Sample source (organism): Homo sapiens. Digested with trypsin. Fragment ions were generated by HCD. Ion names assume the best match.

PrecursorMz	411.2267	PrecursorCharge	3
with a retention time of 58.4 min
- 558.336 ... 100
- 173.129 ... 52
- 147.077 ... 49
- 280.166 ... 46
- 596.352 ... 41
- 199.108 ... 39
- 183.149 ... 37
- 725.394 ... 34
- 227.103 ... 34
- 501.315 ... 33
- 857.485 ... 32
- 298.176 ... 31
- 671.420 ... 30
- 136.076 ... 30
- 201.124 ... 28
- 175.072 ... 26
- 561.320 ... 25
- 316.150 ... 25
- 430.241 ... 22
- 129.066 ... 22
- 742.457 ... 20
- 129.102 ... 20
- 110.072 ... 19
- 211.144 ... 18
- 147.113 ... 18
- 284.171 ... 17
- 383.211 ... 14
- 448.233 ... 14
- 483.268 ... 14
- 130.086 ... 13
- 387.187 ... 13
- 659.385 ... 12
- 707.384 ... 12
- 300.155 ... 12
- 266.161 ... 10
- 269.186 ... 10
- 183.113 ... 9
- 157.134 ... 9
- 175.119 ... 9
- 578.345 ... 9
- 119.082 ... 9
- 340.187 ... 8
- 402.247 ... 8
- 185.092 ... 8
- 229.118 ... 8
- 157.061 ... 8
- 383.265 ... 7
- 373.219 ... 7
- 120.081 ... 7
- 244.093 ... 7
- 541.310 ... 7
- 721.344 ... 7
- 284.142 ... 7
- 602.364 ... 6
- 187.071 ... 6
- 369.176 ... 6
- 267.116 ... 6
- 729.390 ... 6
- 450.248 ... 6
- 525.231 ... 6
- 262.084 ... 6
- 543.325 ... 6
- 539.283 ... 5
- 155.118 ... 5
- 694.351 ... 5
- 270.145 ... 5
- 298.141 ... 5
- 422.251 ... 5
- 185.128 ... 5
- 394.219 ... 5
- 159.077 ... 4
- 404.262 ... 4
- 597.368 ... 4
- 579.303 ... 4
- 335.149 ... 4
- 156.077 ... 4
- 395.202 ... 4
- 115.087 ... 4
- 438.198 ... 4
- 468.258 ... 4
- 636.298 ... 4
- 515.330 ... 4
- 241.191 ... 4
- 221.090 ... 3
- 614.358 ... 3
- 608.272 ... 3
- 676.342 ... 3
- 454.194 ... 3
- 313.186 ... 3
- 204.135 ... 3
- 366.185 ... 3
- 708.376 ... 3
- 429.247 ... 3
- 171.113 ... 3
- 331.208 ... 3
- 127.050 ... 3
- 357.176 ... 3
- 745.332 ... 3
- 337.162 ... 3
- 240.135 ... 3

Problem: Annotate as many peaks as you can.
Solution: 147.11 -> y1 +K | 404.26 -> y3 +TR | 501.32 -> y4 +P | 558.34 -> y5 +G | 671.42 -> y6 +L | 742.46 -> y7 +A | 857.49 -> y8 +D | 429.25 -> y8(2+) | 175.07 -> b2 +SS | 129.10 -> y1-H2O | 130.09 -> y1-NH3 | 541.31 -> y5-NH3 | 157.06 -> b2-H2O | 244.09 -> b3-H2O | 357.18 -> b4-H2O | 147.08 -> a2 | 298.14 -> SLD-H2O internal | 300.16 -> LDA internal | 316.15 -> SLD internal | 387.19 -> SLDA internal

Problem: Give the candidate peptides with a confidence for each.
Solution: SSSLDALGPTRK - 0.99

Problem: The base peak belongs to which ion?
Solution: m/z 558.336 represents y5, namely the last 5 residues (GPTRK), charge 1+.

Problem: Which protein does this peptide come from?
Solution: Uncharacterized protein C1orf198 (C1orf198, Q9H425), residues 173 to 184.

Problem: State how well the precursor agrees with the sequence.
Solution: m/z (calc) = 411.2262; error = +1.2 ppm.